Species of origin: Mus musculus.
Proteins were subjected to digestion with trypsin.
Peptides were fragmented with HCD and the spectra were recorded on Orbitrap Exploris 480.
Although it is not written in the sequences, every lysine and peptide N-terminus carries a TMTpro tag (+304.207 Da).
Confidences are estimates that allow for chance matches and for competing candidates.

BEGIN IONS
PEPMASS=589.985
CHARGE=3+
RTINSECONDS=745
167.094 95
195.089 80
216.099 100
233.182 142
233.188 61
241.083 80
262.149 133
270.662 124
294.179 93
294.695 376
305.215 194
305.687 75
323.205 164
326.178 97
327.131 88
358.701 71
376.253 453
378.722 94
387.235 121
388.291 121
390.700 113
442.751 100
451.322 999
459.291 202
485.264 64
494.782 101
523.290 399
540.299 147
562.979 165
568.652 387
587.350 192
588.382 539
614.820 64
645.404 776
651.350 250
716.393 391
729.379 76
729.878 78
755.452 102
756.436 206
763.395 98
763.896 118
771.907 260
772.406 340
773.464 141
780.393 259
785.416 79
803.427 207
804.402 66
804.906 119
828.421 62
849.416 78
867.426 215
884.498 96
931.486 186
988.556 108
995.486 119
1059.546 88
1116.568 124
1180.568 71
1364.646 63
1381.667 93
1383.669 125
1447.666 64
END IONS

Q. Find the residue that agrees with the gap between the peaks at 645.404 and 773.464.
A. The residue mass of glutamine (Q) is 128.059, which matches the gap of 128.060.

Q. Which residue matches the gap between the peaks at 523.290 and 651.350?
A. Spacing 128.060 -> glutamine (Q), residue mass 128.059.

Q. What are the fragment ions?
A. internal-GH-CO 167.094 | internal-GH 195.089 | internal-SQ 216.099 | y(2)²⁺ 294.695 | intact tag 305.215 | y(3)²⁺ 323.205 | b(1) 376.253 | y(4)-NH3²⁺ 378.722 | y(4)²⁺ 387.235 | y(5)-NH3²⁺ 442.751 | y(1) 451.322 | b(2)-CH4SO 459.291 | y(6)²⁺ 494.782 | b(2) 523.290 | parent-CH4SO³⁺ 568.652 | b(3)-CH4SO 587.350 | y(2) 588.382 | y(8)-NH3²⁺ 614.820 | y(3) 645.404 | b(3) 651.350 | b(4)-CH4SO 716.393 | y(4)-H2O 755.452 | y(4)-NH3 756.436 | y(4) 773.464 | b(4) 780.393 | b(5)-CH4SO 803.427 | b(5)-H2O 849.416 | b(5) 867.426 | y(5)-NH3 884.498 | b(6)-CH4SO 931.486 | y(6) 988.556 | b(6) 995.486 | b(7)-CH4SO 1059.546 | b(8)-CH4SO 1116.568 | b(8) 1180.568

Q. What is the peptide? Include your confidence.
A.
1. AM(ox)QESQQGHK	99%

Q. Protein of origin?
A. SH3 and multiple ankyrin repeat domains protein 2 (Shank2, Q80Z38), residues 851 to 860.

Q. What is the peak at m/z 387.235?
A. m/z 387.235 is identified as y(4)²⁺, representing the last 4 residues (QGHK), charge 2+.

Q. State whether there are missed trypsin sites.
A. None were missed.

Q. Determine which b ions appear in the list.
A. b1, b2, b3, b4, b5, b6 and b8.